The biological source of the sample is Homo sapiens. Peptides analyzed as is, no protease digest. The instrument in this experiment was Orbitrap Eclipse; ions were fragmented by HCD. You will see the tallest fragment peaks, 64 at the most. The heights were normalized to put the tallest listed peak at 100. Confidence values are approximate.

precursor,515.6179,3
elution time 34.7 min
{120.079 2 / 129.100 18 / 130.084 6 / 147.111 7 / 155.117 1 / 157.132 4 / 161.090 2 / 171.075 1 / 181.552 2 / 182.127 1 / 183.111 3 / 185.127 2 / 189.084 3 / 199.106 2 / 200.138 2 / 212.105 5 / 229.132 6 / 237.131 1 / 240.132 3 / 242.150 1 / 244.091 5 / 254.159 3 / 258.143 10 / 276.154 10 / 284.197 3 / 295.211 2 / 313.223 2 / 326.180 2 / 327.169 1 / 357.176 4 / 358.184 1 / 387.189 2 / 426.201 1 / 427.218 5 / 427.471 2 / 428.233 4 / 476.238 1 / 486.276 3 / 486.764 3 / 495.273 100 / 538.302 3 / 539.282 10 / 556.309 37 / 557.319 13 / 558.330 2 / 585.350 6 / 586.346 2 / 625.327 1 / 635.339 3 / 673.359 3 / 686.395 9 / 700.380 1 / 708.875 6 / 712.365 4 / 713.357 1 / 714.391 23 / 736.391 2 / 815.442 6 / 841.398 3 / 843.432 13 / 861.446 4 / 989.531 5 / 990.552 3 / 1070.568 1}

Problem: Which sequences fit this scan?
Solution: KAIQDPRLFAEEK
Match confidence: confident
Close rivals: nothing close

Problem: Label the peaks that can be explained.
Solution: 120.079 -> F immonium, 129.100 -> y1-H2O, 130.084 -> y1-NH3, 147.111 -> y1, 157.132 -> internal AI-CO, 182.127 -> b2-H2O, 183.111 -> b2-NH3, 185.127 -> internal AI, 200.138 -> b2, 242.150 -> internal IQ, 244.091 -> internal QD, 254.159 -> internal PR, 258.143 -> y2-H2O, 276.154 -> y2, 295.211 -> b3-H2O, 313.223 -> b3, 357.176 -> internal IQD, 387.189 -> y3-H2O, 476.238 -> y4, 486.276 -> y8-H2O++, 486.764 -> y8-NH3++, 495.273 -> y8++, 538.302 -> b5-H2O, 539.282 -> b5-NH3, 556.309 -> b5, 585.350 -> internal PRLFA, 635.339 -> b11++, 673.359 -> y11++, 708.875 -> y12++, 714.391 -> internal PRLFAE, 736.391 -> y6, 989.531 -> y8

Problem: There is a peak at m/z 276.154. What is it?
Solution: The m/z 276.154 peak is y2, meaning the last 2 residues (EK), charge 1+.

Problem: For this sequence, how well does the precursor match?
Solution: theoretical_mz=515.6192; error=-2.6 ppm.

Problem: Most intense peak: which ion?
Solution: Peak m/z 495.273 -> y8++: the last 8 residues (PRLFAEEK), charge 2+.

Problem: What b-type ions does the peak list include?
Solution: b2, b3, b5 and b11.